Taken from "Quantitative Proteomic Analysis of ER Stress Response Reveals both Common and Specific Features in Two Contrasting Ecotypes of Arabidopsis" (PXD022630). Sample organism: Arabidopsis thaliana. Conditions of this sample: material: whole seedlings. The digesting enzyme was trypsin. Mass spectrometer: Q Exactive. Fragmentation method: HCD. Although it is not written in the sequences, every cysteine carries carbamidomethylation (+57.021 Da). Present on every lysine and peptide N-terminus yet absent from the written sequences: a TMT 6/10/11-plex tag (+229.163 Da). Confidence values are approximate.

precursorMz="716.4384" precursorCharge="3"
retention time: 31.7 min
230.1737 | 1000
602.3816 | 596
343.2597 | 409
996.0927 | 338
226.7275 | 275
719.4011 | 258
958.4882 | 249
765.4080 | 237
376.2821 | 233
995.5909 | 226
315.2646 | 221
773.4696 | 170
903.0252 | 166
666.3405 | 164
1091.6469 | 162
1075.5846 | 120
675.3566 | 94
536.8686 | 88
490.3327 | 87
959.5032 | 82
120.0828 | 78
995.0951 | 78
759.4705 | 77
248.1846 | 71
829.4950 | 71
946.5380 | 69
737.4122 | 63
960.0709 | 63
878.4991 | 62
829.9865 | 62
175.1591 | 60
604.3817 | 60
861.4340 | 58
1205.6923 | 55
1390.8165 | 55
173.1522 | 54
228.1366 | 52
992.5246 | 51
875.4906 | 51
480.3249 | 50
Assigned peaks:
m/z 376.2821: y1
m/z 602.3816: y3
m/z 480.3249: y4^2
m/z 536.8686: y5^2
m/z 829.4950: y12^2
m/z 903.0252: y13^2
m/z 343.2597: b1
m/z 490.3327: b2
m/z 604.3817: b4
m/z 719.4011: b5
m/z 875.4906: b7
m/z 946.5380: b8
m/z 1075.5846: b9
m/z 773.4696: b11^2
m/z 315.2646: a1
m/z 228.1366: int VGA
m/z 120.0828: Imm-F
m/z 230.1737: whole tag
m/z 829.9865: y12^2 13C
First choice: LFGGDVGAELKPEK
Probability: 0.99
Precursor mass error: +15.2 ppm
Matched intensity: 60%
Bonds covered: 10 of 13
Stretches of unproven order: V6-G7, P12-E13
Likely interfering peptide: YDGTVINAQPWGLGGESR, 3+, precursor 717.05. Ions: b4 666.3405, y7 675.3566, b5 765.4080, y8 861.4340, b6 878.4991, y9 958.4882